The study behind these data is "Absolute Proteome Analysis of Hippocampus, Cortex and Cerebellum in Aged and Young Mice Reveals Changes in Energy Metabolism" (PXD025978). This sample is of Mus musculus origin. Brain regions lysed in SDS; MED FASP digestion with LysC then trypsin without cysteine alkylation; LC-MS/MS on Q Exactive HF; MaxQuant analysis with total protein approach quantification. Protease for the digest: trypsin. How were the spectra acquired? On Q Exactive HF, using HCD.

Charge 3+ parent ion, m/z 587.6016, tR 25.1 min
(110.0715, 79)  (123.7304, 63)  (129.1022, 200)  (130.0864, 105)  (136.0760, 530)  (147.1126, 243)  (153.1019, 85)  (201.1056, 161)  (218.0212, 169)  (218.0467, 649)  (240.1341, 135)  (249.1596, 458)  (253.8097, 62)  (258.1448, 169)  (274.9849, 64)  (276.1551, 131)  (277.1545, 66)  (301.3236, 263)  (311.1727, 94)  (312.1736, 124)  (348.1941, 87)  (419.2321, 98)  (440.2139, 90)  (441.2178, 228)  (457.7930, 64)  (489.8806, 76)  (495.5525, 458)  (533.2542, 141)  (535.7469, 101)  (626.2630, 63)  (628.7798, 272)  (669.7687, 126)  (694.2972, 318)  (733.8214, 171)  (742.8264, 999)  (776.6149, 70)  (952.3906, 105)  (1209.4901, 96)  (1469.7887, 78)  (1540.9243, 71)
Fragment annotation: {"147.1126": "y1", "276.1551": "y2", "533.2542": "y5", "535.7469": "y9++", "628.7798": "y11++", "694.2972": "y12++", "742.8264": "y13++", "495.5525": "y13+++", "277.1545": "b2", "129.1022": "y1-H2O", "130.0864": "y1-NH3", "258.1448": "y2-H2O", "733.8214": "y13-H2O++", "249.1596": "a2", "110.0715": "immonium H", "136.0760": "immonium Y"}
Top hit: IYPMGEHREDAGEEK
Reliability: confident, 99%
Elemental formula: C74H113N21O27S | Explained intensity: 59% | Cleavages seen: 7 of 14 | Protein match: Secretogranin-1 (Chgb, P16014) | Organism: Mus musculus | Neutral mass: 1759.783 Da | Residues the ladder does not order: I1-Y2, G5-E6, H7-D10, A11-E13